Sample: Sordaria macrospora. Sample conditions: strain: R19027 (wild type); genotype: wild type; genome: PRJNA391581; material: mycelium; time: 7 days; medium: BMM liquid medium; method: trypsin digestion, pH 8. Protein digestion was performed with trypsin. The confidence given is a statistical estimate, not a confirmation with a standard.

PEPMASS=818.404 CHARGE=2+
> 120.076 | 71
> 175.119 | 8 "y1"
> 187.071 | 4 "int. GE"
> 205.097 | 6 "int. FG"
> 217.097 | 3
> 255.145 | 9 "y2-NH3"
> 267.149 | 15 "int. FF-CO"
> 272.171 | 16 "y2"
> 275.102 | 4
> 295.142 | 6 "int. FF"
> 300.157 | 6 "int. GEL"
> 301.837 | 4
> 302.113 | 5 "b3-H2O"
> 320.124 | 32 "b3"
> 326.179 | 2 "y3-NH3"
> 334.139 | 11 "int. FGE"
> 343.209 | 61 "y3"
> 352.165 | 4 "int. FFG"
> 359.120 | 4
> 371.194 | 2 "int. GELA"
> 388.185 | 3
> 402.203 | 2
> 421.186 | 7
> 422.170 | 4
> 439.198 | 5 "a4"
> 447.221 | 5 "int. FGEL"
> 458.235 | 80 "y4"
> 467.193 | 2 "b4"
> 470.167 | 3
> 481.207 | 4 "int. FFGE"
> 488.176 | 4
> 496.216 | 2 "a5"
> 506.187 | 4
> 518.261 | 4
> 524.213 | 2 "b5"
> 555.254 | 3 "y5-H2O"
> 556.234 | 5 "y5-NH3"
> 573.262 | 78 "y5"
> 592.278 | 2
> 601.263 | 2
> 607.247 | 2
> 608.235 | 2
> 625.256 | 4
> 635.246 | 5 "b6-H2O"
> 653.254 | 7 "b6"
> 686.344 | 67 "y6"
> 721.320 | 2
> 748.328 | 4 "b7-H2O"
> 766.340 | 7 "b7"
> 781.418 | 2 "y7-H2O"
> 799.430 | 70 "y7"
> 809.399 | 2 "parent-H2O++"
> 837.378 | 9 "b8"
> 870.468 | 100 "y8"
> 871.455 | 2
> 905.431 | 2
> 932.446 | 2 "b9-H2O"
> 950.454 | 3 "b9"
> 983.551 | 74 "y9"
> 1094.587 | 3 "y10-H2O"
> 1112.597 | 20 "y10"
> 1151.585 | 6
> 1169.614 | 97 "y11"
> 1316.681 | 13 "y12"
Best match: GDFFGELALLN[Deamidated]DAPR
Reliability: near certain
Mods: deamidation on N11
Elemental formula: C74H110N18O24
Calculated mass: 1634.7940 Da
Share of listed intensity explained: 86%
Taxon: Sordaria macrospora
Neutral mass: 1634.793 Da
Order not shown by the fragments: G1-F3